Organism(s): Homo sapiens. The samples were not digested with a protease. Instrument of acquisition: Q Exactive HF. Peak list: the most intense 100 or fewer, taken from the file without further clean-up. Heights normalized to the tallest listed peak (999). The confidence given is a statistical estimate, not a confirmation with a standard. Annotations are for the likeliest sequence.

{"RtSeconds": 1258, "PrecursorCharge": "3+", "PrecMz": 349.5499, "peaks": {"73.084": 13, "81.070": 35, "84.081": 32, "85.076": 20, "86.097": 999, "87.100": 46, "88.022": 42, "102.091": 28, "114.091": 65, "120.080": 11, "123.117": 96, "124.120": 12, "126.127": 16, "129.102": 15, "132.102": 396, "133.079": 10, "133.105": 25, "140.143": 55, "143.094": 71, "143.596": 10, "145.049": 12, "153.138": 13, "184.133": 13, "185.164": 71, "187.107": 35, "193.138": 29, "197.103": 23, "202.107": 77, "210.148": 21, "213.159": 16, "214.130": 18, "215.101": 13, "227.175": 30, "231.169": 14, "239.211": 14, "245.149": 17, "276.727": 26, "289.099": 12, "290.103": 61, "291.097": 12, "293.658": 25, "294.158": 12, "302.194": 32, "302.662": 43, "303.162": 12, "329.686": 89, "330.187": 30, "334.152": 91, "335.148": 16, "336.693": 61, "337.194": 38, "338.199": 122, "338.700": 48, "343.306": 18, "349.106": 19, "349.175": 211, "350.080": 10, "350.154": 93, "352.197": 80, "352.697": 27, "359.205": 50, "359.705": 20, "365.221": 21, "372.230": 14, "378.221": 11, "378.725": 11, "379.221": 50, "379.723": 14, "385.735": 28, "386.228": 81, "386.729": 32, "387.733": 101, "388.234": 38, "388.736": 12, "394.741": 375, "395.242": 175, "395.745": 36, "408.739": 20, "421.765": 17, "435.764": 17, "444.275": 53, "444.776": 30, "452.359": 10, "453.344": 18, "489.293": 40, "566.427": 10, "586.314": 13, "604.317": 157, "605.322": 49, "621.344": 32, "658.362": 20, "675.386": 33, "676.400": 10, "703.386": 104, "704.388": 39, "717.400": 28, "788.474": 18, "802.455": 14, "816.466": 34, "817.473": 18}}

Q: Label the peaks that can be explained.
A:
mz,ion
132.102,y1
231.169,y2
214.130,b2
489.293,b4
245.149,b4++
604.317,b5
302.662,b5++
703.386,b6
352.197,b6++
816.466,b7
408.739,b7++
114.091,y1-H2O
213.159,y2-H2O
197.103,b2-NH3
586.314,b5-H2O
293.658,b5-H2O++
788.474,a7
187.107,DV-CO internal
215.101,DV internal
84.081,imm. K-NH3
86.097,imm. L/I
120.080,imm. F
87.100,imm. L/I isotope
133.105,y1 isotope
294.158,b5-H2O++ isotope
303.162,b5++ isotope
352.697,b6++ isotope
605.322,b5 isotope
704.388,b6 isotope
817.473,b7 isotope

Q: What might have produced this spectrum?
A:
- GRFKDVLVL (99%)